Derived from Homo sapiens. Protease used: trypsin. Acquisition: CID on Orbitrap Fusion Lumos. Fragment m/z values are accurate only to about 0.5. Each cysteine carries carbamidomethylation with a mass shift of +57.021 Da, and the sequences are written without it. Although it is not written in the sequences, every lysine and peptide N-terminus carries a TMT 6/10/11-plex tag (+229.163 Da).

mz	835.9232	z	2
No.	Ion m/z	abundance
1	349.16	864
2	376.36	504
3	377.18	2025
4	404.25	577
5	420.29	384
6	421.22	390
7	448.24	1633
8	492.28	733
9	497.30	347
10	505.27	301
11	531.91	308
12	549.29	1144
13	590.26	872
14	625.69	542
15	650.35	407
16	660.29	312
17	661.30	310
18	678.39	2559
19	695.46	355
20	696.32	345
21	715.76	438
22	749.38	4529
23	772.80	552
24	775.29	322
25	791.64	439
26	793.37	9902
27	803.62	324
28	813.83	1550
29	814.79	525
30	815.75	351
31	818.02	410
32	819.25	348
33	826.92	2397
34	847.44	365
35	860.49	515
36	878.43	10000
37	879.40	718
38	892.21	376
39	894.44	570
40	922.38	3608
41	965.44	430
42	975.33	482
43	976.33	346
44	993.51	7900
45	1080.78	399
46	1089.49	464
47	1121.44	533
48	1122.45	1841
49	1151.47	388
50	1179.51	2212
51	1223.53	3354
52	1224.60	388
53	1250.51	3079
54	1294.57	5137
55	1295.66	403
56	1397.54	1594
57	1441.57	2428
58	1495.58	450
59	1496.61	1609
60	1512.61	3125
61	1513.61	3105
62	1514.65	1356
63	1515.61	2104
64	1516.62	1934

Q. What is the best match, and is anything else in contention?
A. FATEDEAWAFVR, probability 99%

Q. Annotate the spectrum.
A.
- a1, 349.16
- b1, 377.18
- y3-NH3, 404.25
- a2, 420.29
- y3, 421.22
- b2, 448.24
- y4, 492.28
- y8(2+), 497.30
- b3, 549.29
- a4, 650.35
- y5 or b4, 678.39
- y6, 749.38
- b5-H2O, 775.29
- b5, 793.37
- parent-H2O(2+), 826.92
- y7-H2O, 860.49
- y7, 878.43
- y7 isotope, 879.40
- a6, 894.44
- b6, 922.38
- a7, 965.44
- y8, 993.51
- y9, 1122.45
- b8, 1179.51
- y10, 1223.53
- y10 isotope, 1224.60
- b9, 1250.51
- y11, 1294.57
- y11 isotope, 1295.66
- b10, 1397.54
- b11, 1496.61